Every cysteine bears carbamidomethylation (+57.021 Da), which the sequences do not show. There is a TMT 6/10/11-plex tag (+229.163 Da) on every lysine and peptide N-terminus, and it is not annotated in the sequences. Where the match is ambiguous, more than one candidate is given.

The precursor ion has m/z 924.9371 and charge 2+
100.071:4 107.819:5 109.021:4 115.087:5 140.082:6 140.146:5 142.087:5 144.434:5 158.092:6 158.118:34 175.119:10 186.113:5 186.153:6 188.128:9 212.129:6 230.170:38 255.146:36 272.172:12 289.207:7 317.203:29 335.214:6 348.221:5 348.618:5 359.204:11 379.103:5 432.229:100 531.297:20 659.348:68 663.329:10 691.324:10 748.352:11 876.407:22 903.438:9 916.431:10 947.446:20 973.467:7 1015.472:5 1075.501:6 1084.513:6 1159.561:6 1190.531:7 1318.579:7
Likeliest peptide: SDVCGQAQDATQSPR
Conf.: 99%
PTMs: only the fixed ones | Calculated monoisotopic mass: 1847.8635 Da | Precursor error: -2.1 ppm | Cleavages seen: 12 of 14 | Protein match: Immunoglobulin-like and fibronectin type III domain-containing protein 1 (Igfn1, Q3KNY0) | Residues: 2021-2035 | Neutral mass: 1847.860 Da | Order not shown by the fragments: A10-Q12
Fragment matches:
100.071 4 n/a
107.819 5 n/a
109.021 4 n/a
115.087 5 n/a
140.082 6 n/a
140.146 5 n/a
142.087 5 n/a
144.434 5 n/a
158.092 6 y1-NH3+
158.118 34 n/a
175.119 10 y1+
186.113 5 n/a
186.153 6 n/a
188.128 9 n/a
212.129 6 n/a
230.170 38 cleaved tag
255.146 36 y2-NH3+
272.172 12 y2+
289.207 7 a1+
317.203 29 b1+
335.214 6 n/a
348.221 5 n/a
348.618 5 n/a
359.204 11 y3+
379.103 5 n/a
432.229 100 b2+
531.297 20 b3+
659.348 68 y6+
663.329 10 a4+
691.324 10 b4+
748.352 11 b5+
876.407 22 b6+
903.438 9 n/a
916.431 10 parent-NH3++
947.446 20 b7+
973.467 7 y9+
1015.472 5 n/a
1075.501 6 b8+
1084.513 6 y10-NH3+
1159.561 6 n/a
1190.531 7 b9+
1318.579 7 y12+

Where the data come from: The sample analysed here came from Mus musculus. Conditions of this sample: strain: C57BL/6 background; material: tibialis anterior muscle; health: mixed: healthy and Duchenne muscular dystrophy models; time: 16 weeks of age; multiplexed genotypes: wild type, mdx, mdx52 (3 mice each); fraction: IEF fraction 16. Cleavage enzyme: trypsin. Fragmentation was carried out by HCD, with Q Exactive as the instrument.